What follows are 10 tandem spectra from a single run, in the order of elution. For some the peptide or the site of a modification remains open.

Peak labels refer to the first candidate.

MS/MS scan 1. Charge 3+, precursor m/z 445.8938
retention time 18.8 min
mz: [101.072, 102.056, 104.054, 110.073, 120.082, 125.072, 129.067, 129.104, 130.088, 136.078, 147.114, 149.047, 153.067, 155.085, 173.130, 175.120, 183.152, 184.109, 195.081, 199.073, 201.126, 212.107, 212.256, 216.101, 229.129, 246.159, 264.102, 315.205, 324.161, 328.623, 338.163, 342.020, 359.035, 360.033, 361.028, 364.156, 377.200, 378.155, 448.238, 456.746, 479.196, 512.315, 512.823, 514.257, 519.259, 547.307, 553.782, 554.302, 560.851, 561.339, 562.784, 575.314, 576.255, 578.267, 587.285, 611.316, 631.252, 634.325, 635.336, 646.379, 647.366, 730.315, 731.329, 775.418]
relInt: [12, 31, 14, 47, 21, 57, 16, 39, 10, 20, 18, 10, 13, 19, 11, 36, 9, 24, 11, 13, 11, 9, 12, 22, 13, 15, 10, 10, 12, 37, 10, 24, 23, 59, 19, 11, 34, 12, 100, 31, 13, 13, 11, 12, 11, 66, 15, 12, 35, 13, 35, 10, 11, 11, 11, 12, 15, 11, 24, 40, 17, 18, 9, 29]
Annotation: {"y1 +R": 175.120, "y2 +A": 246.159, "y3 +M": 377.200, "y4 +A": 448.238, "y5 +V": 547.307, "y6 +V": 646.379, "y7 +E": 775.418, "y8^2 +H": 456.746, "y9^2 +D": 514.257, "y10^2 +P": 562.784, "y11^2 +P": 611.316, "b2 +NP": 212.107, "y2-17": 229.129, "y10-18^2": 553.782, "b2-17": 195.081, "a2": 184.109, "PDHE internal": 479.196, "PDHEV internal": 578.267, "Imm-E": 102.056, "Imm-M": 104.054, "Imm-H": 110.073}
ID: NPPDHEVVAMAR (99%)

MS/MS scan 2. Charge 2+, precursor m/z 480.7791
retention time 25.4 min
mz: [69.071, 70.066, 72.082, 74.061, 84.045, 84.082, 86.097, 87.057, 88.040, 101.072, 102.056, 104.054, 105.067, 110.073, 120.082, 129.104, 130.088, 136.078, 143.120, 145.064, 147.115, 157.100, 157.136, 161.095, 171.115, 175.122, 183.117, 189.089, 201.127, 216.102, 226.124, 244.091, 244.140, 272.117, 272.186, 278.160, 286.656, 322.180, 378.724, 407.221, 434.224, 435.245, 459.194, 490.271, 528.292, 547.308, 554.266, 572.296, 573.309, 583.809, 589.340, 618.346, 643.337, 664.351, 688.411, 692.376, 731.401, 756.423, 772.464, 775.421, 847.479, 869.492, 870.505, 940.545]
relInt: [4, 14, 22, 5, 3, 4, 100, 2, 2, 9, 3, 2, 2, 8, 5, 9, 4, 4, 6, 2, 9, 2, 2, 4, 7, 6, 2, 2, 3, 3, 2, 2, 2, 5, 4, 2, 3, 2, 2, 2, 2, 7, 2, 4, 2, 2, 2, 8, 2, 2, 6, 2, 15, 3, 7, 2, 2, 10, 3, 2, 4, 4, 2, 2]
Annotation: none
ID: unknown

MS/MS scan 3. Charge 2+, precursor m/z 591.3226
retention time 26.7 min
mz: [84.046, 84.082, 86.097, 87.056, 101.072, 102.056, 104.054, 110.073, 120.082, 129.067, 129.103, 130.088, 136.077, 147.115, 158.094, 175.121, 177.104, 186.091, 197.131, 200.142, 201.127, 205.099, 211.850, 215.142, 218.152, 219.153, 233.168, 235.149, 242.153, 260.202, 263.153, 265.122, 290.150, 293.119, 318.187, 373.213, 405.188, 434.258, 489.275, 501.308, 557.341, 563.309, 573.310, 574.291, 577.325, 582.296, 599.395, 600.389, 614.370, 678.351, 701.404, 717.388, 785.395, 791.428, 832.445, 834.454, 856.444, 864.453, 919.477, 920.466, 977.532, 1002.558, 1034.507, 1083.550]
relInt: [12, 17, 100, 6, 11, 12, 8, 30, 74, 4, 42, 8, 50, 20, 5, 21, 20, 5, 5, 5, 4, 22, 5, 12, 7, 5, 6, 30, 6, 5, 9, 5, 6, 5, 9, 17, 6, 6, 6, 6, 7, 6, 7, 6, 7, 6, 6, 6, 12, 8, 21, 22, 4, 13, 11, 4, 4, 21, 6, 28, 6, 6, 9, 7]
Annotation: {"y1 +K": 147.115, "y3 +PE": 373.213, "y4 +K": 501.308, "y6 +SE": 717.388, "y7 +F": 864.453, "y8 +L": 977.532, "y8^2": 489.275, "b2 +GF": 205.099, "b3 +L": 318.187, "y1-18": 129.103, "y1-17": 130.088, "b7-18": 791.428, "a2": 177.104, "Imm-E-18": 84.046, "Imm-K-17": 84.082, "Imm-L/I": 86.097, "Imm-E": 102.056, "Imm-F": 120.082}
ID: GFLFSEKPEK (99%)

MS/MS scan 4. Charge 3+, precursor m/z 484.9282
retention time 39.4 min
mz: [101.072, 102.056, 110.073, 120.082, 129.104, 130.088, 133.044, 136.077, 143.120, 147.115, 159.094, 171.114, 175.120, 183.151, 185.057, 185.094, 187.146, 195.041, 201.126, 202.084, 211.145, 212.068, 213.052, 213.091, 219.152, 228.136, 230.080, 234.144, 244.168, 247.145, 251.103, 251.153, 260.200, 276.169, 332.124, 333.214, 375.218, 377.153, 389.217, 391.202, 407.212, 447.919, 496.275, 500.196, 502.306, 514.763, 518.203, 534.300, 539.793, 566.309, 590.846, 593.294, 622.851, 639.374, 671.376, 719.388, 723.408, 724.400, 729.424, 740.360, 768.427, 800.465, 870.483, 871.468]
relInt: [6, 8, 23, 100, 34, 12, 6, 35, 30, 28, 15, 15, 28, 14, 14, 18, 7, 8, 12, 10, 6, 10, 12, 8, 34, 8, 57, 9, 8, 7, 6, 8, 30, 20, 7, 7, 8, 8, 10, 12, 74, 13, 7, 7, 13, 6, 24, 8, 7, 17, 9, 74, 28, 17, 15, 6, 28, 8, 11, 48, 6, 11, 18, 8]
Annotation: {"y1 +K": 147.115, "y2 +I": 260.200, "y3 +D": 375.218, "y6 +C[Carbamidomethyl]AL": 719.388, "y9^2 +HTA": 514.763, "b2 +DP": 213.091, "y1-18": 129.104, "y1-17": 130.088, "a2": 185.094, "Imm-H": 110.073, "Imm-C(cam)": 133.044}
ID: DPVLHTAC[Carbamidomethyl]ALDIK (75%)

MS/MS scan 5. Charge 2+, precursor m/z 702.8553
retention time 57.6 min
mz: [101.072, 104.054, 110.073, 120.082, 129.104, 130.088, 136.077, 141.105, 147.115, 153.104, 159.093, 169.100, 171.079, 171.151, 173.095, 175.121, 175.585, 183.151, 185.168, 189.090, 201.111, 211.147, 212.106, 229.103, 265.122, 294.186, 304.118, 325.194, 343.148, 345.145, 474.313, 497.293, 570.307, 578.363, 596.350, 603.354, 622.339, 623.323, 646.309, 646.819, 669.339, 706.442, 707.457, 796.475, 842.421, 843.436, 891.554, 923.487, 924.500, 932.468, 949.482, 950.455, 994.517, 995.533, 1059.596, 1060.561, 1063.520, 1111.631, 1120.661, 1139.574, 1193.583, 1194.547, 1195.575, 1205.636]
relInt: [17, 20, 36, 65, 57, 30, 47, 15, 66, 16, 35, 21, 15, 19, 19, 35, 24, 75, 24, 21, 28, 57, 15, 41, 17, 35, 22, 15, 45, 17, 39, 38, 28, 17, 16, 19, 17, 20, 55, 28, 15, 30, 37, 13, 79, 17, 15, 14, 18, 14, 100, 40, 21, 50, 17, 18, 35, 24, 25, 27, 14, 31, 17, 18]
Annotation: {"y1 +K": 147.115, "y2 +F": 294.186, "y8": 949.482, "y9 +N": 1063.520, "y11^2 +PM": 646.309, "b2 +IP": 211.147, "y1-18": 129.104, "y1-17": 130.088, "a2": 183.151, "PMN internal": 343.148, "Imm-M": 104.054, "Imm-F": 120.082}
ID: IPMNPNTDDLFK (90%)

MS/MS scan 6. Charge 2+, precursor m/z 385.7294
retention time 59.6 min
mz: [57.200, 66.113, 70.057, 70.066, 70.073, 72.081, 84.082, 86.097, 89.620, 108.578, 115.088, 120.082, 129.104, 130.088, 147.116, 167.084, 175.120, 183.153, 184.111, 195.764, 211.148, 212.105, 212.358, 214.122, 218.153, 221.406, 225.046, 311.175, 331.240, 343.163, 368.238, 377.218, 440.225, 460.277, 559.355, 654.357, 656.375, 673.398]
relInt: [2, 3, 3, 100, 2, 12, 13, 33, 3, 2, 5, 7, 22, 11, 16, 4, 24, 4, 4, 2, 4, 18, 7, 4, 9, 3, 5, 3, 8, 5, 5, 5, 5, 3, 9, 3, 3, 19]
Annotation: {"y1 +K": 147.116, "y2 +A": 218.153, "y3 +L": 331.240, "y4 +E": 460.277, "y5 +V": 559.355, "y6 +N": 673.398, "b2 +PN": 212.105, "b3 +V": 311.175, "b4 +E": 440.225, "y1-18": 129.104, "y1-17": 130.088, "y6-17": 656.375, "a2": 184.111, "parent-17^2": 377.218, "NV internal": 214.122, "Imm-P": 70.066, "Imm-V": 72.081, "Imm-K-17": 84.082, "Imm-L/I": 86.097}
ID: PNVELAK (99%)

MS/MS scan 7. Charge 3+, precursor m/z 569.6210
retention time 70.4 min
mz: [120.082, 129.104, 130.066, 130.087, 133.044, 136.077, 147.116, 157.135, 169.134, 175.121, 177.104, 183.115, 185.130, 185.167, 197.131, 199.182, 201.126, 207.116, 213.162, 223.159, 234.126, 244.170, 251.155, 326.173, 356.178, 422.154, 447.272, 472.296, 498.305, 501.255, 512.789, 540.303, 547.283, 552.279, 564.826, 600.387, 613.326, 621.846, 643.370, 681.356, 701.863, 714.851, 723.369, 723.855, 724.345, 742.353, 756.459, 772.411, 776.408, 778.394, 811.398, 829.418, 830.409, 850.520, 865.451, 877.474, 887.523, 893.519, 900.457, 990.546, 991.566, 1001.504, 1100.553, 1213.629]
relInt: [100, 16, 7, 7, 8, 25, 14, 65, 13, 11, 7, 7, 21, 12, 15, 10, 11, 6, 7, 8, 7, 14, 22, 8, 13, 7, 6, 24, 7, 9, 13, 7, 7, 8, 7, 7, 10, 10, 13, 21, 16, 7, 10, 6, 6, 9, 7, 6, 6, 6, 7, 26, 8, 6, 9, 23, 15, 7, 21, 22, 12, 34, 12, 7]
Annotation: {"y1 +R": 175.121, "y4 +PIS": 472.296, "y5 +K": 600.387, "y7 +HL": 850.520, "y9^2 +FM": 564.826, "y10^2 +N": 621.846, "y11^2 +C[Carbamidomethyl]": 701.863, "y10-17^2": 613.326, "FC[Carbamidomethyl]N internal": 422.154, "Imm-F": 120.082, "Imm-C(cam)": 133.044}
ID: [Carbamyl]-GGFC[Carbamidomethyl]NFMHLKPISR (50%)

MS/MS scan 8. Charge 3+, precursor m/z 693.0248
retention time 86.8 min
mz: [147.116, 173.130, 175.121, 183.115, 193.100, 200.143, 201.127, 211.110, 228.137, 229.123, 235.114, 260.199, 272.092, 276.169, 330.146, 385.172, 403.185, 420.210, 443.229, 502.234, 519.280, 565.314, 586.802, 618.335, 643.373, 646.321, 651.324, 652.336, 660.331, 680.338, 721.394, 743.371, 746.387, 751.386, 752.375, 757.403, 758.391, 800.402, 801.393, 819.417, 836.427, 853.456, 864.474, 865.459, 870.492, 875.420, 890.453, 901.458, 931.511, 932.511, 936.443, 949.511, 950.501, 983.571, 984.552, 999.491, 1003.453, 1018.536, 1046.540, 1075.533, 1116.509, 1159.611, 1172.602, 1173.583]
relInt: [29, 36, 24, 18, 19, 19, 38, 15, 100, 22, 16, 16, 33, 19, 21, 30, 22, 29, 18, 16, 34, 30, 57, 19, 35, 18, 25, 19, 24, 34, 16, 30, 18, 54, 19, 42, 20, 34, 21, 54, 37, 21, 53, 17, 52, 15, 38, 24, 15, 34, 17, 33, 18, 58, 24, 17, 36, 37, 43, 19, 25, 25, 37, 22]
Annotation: {"y1 +R": 175.121, "y4 +GMG": 420.210, "y5 +V": 519.280, "y6 +V": 618.335, "y7 +Q": 746.387, "y9 +GS": 890.453, "y10 +Q": 1018.536, "y11 +G": 1075.533, "y12 +P": 1172.602, "y12^2": 586.802, "y13^2 +F": 660.331, "b7": 758.391, "y4-17": 403.185, "y13-18^2": 651.324}
ID: GQC[Carbamidomethyl]SVLLFPGQGSQVVGMGR (90%)

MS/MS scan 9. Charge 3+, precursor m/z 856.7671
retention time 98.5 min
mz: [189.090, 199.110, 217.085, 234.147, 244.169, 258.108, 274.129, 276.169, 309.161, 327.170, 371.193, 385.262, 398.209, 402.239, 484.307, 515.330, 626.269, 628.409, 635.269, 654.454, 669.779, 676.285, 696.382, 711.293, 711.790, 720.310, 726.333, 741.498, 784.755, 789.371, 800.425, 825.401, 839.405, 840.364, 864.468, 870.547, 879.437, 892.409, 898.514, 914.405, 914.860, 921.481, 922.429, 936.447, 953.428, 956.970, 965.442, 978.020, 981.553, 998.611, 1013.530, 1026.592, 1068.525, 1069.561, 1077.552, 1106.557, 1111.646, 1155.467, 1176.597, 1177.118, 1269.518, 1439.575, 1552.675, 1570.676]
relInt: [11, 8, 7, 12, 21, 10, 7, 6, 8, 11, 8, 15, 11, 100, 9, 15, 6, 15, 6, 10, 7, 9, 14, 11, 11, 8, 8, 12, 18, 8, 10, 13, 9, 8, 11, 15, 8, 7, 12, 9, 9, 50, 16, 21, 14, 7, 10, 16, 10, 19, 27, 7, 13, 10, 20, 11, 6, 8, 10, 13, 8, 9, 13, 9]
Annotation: {"y2 +SK": 234.147, "y4 +PA": 402.239, "y5 +I": 515.330, "y6 +L": 628.409, "y7 +I": 741.498, "y8 +E": 870.547, "y9 +Q": 998.611, "b9": 953.428, "b11 +DS": 1155.467, "b12 +N": 1269.518, "b12^2": 635.269, "b15 +STI": 1570.676, "b17^2 +QE": 914.405, "y9-17": 981.553, "b12-18^2": 626.269, "b13-18^2": 669.779, "b14-18": 1439.575, "b14-18^2": 720.310, "b15-18": 1552.675}
ID: N[Deamidated]GPGFHNDIDSNSTIQEILIPASK (80%); alternatively NGPGFHN[Deamidated]DIDSNSTIQEILIPASK (5%)

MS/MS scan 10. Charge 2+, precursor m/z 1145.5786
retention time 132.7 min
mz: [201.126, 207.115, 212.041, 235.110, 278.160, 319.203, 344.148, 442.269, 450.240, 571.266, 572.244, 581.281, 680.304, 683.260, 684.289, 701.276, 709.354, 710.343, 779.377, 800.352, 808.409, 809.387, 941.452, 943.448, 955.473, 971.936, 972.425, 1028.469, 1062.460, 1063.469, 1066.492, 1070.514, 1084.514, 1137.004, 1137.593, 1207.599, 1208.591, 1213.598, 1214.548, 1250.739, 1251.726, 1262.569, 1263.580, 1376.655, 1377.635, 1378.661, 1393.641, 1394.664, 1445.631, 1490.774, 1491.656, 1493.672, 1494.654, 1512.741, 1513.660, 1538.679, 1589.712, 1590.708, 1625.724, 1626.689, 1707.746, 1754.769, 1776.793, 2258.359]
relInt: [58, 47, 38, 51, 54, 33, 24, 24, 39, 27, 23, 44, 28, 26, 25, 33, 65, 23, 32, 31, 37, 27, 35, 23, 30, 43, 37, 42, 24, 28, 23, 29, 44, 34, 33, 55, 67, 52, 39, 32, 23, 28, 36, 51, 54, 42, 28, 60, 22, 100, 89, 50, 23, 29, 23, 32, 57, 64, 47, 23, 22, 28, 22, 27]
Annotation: {"y9": 1063.469, "y11 +SL": 1263.580, "y13 +VM": 1493.672, "y15 +DV": 1707.746}
ID: ILGADLDVVMSLNNLDEESN[Deamidated]K (10%); alternatively ILGADLDVVMSLNN[Deamidated]LDEESNK (10%); alternatively ILGADLDVVMSLN[Deamidated]NLDEESNK (5%)

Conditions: Biological source: Homo sapiens. Digestion: trypsin. Instrument: Q Exactive, HCD.